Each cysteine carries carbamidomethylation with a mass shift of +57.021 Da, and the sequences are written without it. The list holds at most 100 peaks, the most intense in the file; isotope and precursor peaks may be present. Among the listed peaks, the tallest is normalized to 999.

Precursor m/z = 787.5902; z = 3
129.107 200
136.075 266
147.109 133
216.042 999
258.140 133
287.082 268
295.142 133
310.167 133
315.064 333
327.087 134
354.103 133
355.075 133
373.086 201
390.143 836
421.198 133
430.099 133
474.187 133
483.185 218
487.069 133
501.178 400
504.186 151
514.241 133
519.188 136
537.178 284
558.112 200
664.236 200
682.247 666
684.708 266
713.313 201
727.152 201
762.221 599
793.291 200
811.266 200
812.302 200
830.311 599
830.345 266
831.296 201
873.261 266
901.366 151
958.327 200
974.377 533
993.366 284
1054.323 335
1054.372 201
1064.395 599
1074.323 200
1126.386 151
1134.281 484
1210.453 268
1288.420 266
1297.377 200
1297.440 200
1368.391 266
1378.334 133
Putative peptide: ASNKY(ph)GEYAY(ph)Y(ph)EYEY(ph)K
Posterior probability: 0.50
Also possible: ASNKY(ph)GEYAY(ph)YEY(ph)EY(ph)K (prob. 0.15); ASNKY(ph)GEYAYY(ph)EY(ph)EY(ph)K (prob. 0.15); AS(ph)NKYGEYAY(ph)Y(ph)EYEY(ph)K (prob. 0.05)
The site of the modification is ambiguous.
Precursor neutral mass: 2359.749 Da
Peak assignments under the best match: y2 at 390.143 | y3 at 519.188 | y4 at 682.247 | y6 at 1054.323 | y7 at 1297.377 | y8 at 1368.391 | y8^2 at 684.708 | b7 at 830.311 | b8 at 993.366 | b9 at 1064.395 | y3-H2O at 501.178 | y4-H2O at 664.236 | y5-H2O at 793.291 | b7-H2O at 812.302 | int(Y(ph)GE) at 430.099 | imm Y at 136.075 | imm Y(ph) at 216.042

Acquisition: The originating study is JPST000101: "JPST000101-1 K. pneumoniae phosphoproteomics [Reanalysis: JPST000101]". Origin (species): Klebsiella pneumoniae. Phosphoproteomics of bacteria using a phosphopeptide enrichment protocol designed to identify over 1000 phosphopeptides from a single bacterial sample, used to define serine/threonine phosphorylation motifs. The sample: extract: phosphopeptide enrichment. Proteins were subjected to digestion with trypsin. Run on TripleTOF 5600.